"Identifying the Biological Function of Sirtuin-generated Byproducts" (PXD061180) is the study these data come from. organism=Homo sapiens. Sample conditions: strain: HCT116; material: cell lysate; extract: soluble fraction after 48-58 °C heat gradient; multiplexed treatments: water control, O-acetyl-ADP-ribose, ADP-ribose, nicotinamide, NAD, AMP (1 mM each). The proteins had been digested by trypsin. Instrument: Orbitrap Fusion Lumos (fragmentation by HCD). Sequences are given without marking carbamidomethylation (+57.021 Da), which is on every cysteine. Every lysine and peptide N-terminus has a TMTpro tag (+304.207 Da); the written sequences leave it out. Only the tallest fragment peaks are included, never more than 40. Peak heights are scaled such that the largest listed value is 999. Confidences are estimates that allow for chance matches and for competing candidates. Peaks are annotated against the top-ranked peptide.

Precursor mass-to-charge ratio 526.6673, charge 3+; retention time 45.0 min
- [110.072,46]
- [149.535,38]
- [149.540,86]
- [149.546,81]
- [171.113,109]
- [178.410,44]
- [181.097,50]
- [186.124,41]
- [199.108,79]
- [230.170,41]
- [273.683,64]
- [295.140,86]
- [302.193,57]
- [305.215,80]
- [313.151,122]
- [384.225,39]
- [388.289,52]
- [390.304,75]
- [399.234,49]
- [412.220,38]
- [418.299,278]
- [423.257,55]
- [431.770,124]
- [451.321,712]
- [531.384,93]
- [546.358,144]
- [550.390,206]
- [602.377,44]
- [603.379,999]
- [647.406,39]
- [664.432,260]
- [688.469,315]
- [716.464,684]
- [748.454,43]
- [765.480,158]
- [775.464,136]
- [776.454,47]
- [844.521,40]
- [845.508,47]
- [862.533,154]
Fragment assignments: 451.32 y1 +K | 550.39 y2 +V | 664.43 y3 +N | 765.48 y4 +T | 862.53 y5 +P | 431.77 y5²⁺ | 418.30 b1 +I | 546.36 b2 +Q | 603.38 b3 +G | 716.46 b4 +L | 647.41 y3-NH3 | 748.45 y4-NH3 | 844.52 y5-H2O | 845.51 y5-NH3 | 423.26 y5-NH3²⁺ | 390.30 a1 | 688.47 a4 | 171.11 internal GL | 181.10 internal PT-H2O | 199.11 internal PT | 295.14 internal PTN-H2O | 313.15 internal PTN | 412.22 internal PTNV | 305.22 intact tag
Ranked matches:
- IQGLPTNVK, 99%
Elemental formula: C59[13C]14H126N14[15N]4O19 | Precursor error: +0.2 ppm | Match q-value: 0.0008 | From protein: Perilipin-3 (PLIN3, O60664) | Neutral mass: 1576.980 Da